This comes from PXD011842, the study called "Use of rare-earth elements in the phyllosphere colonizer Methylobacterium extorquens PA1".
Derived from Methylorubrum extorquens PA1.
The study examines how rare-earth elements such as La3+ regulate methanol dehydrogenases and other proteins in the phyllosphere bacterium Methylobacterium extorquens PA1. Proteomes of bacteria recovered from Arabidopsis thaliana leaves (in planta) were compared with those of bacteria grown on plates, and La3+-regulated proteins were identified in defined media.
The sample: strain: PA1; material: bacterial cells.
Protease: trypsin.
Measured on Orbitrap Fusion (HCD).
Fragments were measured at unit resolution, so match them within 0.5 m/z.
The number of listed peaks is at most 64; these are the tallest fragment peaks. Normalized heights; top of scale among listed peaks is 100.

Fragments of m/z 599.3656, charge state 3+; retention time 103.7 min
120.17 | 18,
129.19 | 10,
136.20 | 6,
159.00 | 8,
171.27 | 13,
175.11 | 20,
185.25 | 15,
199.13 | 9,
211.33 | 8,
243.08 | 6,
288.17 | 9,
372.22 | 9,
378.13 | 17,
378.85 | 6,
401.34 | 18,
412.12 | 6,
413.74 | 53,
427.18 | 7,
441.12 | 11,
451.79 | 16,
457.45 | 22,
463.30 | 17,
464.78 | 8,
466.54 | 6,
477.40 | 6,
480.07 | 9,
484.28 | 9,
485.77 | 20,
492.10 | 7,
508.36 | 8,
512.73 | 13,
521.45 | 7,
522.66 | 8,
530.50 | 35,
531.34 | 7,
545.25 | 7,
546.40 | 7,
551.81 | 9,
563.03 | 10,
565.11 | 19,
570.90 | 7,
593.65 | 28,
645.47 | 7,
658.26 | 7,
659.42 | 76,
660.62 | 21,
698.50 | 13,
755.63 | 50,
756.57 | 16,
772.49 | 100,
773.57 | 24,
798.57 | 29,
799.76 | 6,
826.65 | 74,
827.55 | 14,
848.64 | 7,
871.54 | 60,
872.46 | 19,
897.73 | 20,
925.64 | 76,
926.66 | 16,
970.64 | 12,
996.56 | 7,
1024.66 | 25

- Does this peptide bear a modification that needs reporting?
  None to report.

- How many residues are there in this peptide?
  16 residues in total.

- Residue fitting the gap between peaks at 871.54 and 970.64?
  Between the peaks lies a gap of 99.10, matching valine (V), for which the residue mass is 99.07.

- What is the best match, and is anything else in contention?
  RPLLAFGAVVLEEIIR (prob. 99%)

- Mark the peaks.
  immonium F at 120.17, a1 at 129.19, y1 at 175.11, y2 at 288.17, y3 at 401.34, b8^2+ at 413.74, b9^2+ or b4-NH3 at 463.30, y8^2+ at 485.77, y9^2+ at 521.45, y4 at 530.50, y4 isotope at 531.34, parent-H2O^3+ at 593.65, y5 at 659.42, b6 at 698.50, y6 at 772.49, y6 isotope at 773.57, b8 at 826.65, b8 isotope at 827.55, y7 at 871.54, y7 isotope at 872.46, b9 at 925.64, b9 isotope at 926.66, y8 at 970.64, b10 at 1024.66